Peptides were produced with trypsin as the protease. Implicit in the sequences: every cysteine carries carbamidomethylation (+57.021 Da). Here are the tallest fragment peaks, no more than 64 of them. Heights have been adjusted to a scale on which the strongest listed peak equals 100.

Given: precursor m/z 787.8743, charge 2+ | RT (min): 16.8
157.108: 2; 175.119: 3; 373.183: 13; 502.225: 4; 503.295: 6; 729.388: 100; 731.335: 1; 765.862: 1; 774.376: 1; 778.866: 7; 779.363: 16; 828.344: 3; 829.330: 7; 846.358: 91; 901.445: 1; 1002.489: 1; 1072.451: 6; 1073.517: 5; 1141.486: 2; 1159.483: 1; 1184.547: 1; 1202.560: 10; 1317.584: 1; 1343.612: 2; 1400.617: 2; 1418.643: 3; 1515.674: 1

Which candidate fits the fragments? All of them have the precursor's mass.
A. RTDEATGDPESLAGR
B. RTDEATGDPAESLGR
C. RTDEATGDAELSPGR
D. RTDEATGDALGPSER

Choice A, RTDEATGDPESLAGR. The matched b and y ions number 17 for A, 14 for B, 14 for C and 14 for D.

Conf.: 99%
Fragment assignments: {"157.11": "y(1)-H2O", "175.12": "y(1)", "373.18": "b(3)", "502.23": "b(4)", "503.30": "y(5)", "729.39": "y(7)", "731.34": "b(7)", "778.87": "prec-H2O++", "779.36": "prec-NH3++", "828.34": "b(8)-H2O", "829.33": "b(8)-NH3", "846.36": "b(8)", "901.45": "y(9)", "1002.49": "y(10)", "1072.45": "b(10)", "1073.52": "y(11)", "1141.49": "b(11)-H2O", "1159.48": "b(11)", "1184.55": "y(12)-H2O", "1202.56": "y(12)", "1317.58": "y(13)", "1343.61": "b(13)", "1400.62": "b(14)", "1418.64": "y(14)"}